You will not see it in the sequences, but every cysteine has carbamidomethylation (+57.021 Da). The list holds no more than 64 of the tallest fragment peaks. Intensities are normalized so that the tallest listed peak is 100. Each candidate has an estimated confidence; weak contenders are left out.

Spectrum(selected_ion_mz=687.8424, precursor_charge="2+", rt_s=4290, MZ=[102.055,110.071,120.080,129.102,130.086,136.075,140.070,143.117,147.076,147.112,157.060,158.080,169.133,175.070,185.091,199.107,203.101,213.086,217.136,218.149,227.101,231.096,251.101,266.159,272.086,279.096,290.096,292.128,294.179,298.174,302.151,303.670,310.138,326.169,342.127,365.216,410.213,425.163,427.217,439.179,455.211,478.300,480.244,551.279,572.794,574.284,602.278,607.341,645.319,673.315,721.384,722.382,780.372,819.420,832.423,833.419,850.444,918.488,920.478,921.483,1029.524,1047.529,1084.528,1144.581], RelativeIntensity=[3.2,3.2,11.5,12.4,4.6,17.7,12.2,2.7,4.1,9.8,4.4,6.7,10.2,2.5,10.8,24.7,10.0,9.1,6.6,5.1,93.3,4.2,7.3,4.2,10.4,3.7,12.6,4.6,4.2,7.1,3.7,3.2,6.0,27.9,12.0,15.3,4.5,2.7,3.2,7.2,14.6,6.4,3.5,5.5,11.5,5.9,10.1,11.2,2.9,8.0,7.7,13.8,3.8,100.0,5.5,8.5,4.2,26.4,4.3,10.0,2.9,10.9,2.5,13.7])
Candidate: ETPEVPDELFAK [secure]
Formula: C62H95N13O22
Calculated mass: 1373.6715 Da
Precursor error: -0.9 ppm
Observed mass: 1373.670 Da
Peak annotations: 102.055 = a1 | 120.080 = immonium F | 129.102 = y1-H2O | 130.086 = y1-NH3 | 147.112 = y1 | 199.107 = internal TP | 203.101 = a2 | 213.086 = b2-H2O | 218.149 = y2 | 227.101 = internal PE | 231.096 = b2 | 310.138 = b3-H2O | 326.169 = internal PEV | 342.127 = internal PDE | 365.216 = y3 | 410.213 = y7 2+ | 427.217 = internal TPEV | 439.179 = b4-H2O | 455.211 = internal PDEL | 478.300 = y4 | 572.794 = y10 2+ | 602.278 = internal PDELF | 607.341 = y5 | 673.315 = internal PDELFA | 819.420 = y7 | 918.488 = y8 | 1029.524 = y9-H2O | 1047.529 = y9 | 1144.581 = y10
Probable second peptide in the scan: SSDYAQGIADAFK [z=2] - 175.070 = b2 | 290.096 = b3 | 294.179 = y2 | 480.244 = y4 | 551.279 = y5 | 721.384 = y7 | 920.478 = y9

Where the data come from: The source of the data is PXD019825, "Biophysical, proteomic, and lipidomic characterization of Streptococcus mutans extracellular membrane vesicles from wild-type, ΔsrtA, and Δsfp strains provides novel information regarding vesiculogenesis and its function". Derived from Streptococcus mutans serotype C. Experimental condition: material: cytoplasmic membrane; medium: Terleckyj defined medium; genotype: wild type. The protein sample was treated with trypsin for digestion. MS/MS acquired on Q Exactive HF.